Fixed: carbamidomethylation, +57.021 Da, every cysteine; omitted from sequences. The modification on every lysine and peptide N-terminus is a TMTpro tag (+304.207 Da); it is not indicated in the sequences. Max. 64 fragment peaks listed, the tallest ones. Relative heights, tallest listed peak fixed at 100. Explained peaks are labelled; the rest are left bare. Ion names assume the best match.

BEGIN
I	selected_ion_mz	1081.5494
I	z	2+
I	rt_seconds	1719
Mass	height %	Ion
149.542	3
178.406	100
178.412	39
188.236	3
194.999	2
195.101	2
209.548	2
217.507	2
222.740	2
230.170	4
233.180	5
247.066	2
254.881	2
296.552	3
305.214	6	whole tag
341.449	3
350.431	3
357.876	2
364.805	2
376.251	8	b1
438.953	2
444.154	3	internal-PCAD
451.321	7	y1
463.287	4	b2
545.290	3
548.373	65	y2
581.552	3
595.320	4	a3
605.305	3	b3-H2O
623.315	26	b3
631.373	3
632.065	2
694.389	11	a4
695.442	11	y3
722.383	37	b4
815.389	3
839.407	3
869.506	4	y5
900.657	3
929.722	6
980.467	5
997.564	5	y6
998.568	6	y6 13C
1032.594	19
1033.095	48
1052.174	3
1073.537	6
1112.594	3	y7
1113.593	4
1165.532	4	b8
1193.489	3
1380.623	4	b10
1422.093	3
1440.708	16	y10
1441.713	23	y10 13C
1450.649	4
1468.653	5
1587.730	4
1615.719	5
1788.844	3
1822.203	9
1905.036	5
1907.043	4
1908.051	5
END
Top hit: ASCVPCADQSSFPK, 0.99
PTMs: only the fixed ones
Theoretical neutral mass: 2161.0793 Da
Share of listed intensity explained: 42%
Cleavages seen: 11 of 13
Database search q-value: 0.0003

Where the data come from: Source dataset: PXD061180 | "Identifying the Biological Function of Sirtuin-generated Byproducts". Source organism: Homo sapiens. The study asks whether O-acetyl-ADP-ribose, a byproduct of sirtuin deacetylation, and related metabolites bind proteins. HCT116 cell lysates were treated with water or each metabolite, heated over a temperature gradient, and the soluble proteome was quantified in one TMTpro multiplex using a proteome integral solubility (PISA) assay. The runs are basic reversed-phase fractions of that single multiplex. Proteins were proteolysed with trypsin. Precursors were fragmented using HCD; instrument: Orbitrap Fusion Lumos.